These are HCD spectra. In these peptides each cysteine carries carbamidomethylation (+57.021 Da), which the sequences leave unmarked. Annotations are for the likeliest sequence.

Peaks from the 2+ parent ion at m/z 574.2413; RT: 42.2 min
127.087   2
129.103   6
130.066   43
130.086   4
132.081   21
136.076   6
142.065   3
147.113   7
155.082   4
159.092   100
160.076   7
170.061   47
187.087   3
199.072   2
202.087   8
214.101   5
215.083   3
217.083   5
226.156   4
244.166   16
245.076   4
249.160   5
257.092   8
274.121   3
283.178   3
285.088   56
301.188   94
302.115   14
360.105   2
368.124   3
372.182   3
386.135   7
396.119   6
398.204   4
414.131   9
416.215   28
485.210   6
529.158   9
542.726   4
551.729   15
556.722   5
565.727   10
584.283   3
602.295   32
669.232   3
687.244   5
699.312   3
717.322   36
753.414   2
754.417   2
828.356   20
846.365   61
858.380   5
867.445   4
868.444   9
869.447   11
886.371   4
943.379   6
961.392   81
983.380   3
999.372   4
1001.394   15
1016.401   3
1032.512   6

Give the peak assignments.
| m/z | ion |
|---|---|
| 147.113 | y1 |
| 244.166 | y2 |
| 301.188 | y3 |
| 416.215 | y4 |
| 602.295 | y5 |
| 717.322 | y6 |
| 846.365 | y7 |
| 961.392 | y8 |
| 302.115 | b2 |
| 129.103 | y1-H2O |
| 130.086 | y1-NH3 |
| 226.156 | y2-H2O |
| 283.178 | y3-H2O |
| 398.204 | y4-H2O |
| 584.283 | y5-H2O |
| 699.312 | y6-H2O |
| 828.356 | y7-H2O |
| 943.379 | y8-H2O |
| 274.121 | a2 |
| 565.727 | parent-NH3++ |
| 127.087 | internal GP-CO |
| 155.082 | internal GP |
| 217.083 | internal DE-CO |
| 245.076 | internal DE |
| 360.105 | internal DED |
| 159.092 | Imm-W |

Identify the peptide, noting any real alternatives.
1) WDEDWDGPK 99%

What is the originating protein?
Sorting nexin-9 (SNX9, Q9Y5X1), residues 165 to 173.

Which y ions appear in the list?
y1, y2, y3, y4, y5, y6, y7 and y8.

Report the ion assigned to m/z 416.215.
Ion y4 is the peak at m/z 416.215: the last 4 residues (DGPK), charge 1+.